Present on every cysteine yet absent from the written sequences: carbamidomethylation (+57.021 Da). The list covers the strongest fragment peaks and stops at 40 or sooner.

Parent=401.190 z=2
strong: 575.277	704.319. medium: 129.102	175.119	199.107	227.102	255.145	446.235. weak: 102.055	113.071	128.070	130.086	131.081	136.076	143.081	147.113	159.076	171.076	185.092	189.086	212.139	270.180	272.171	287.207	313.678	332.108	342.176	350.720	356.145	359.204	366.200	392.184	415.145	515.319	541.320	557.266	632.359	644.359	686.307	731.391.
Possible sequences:
* PEESSPR (prob. 0.99)
PTMs: none; Molecular formula: C32H52N10O14; Monoisotopic mass: 800.3664 Da; Intensity explained: 71%; Bonds covered: 6 of 6; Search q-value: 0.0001; Protein match: Monoglyceride lipase (MGLL, Q99685); Organism: Homo sapiens; Measured neutral mass: 800.365 Da
Peak assignments: 102.055: E immonium; 175.119: y(1); 185.092: int. SP; 199.107: a(2); 227.102: b(2); 255.145: y(2)-NH3; 272.171: y(2); 342.176: y(3)-NH3; 356.145: b(3); 359.204: y(3); 392.184: precursor-H2O++; 446.235: y(4); 557.266: y(5)-H2O; 575.277: y(5); 686.307: y(6)-H2O; 704.319: y(6)

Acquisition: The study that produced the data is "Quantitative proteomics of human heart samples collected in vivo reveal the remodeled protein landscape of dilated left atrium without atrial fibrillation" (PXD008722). Sample: Homo sapiens. Sample details: material: right atrium biopsy; clinical group: mitral valve regurgitation; fraction: 2. Protease for the digest: trypsin. Spectra were recorded on Q Exactive using HCD fragmentation.